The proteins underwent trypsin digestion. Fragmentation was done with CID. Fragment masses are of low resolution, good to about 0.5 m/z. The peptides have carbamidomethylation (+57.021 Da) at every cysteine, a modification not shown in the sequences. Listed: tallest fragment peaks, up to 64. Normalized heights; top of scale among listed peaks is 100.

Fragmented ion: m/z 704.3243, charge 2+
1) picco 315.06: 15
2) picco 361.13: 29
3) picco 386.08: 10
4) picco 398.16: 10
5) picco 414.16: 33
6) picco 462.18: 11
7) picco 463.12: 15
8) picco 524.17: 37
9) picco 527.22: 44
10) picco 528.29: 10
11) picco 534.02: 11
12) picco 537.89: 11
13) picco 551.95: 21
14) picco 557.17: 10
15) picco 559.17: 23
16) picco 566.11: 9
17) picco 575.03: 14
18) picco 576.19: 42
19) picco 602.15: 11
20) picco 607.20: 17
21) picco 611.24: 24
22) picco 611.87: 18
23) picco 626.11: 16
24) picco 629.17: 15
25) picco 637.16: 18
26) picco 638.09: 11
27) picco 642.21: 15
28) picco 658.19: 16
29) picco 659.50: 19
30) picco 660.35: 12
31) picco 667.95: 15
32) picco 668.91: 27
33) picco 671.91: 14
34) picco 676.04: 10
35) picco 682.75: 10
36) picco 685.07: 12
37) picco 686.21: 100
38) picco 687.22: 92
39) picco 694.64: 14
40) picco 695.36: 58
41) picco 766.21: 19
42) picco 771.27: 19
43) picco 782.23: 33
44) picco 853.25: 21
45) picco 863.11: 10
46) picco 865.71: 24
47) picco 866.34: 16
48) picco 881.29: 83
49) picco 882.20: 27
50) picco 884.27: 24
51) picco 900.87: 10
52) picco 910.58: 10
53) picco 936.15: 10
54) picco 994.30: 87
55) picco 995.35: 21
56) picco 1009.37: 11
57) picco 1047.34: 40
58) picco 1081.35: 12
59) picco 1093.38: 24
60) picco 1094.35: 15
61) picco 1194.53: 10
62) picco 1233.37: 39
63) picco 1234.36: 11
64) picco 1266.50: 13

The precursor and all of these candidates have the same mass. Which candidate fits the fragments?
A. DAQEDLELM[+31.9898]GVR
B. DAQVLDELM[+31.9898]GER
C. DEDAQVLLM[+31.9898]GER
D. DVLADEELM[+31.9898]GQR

The answer is DAQVLDELM[+31.9898]GER, option B.

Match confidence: 90%
Annotation: 361.13 is y3; 524.17 is y4; 637.16 is y5; 766.21 is y6; 881.29 is y7; 994.30 is y8; 1093.38 is y9; 611.24 is y10^2+; 315.06 is b3; 414.16 is b4; 527.22 is b5; 642.21 is b6; 771.27 is b7; 884.27 is b8; 1047.34 is b9; 1233.37 is b11; 866.34 is b8-H2O; 386.08 is a4; 695.36 is prec-H2O^2+; 528.29 is b5 M+1; 882.20 is y7 M+1; 995.35 is y8 M+1; 1094.35 is y9 M+1; 1234.36 is b11 M+1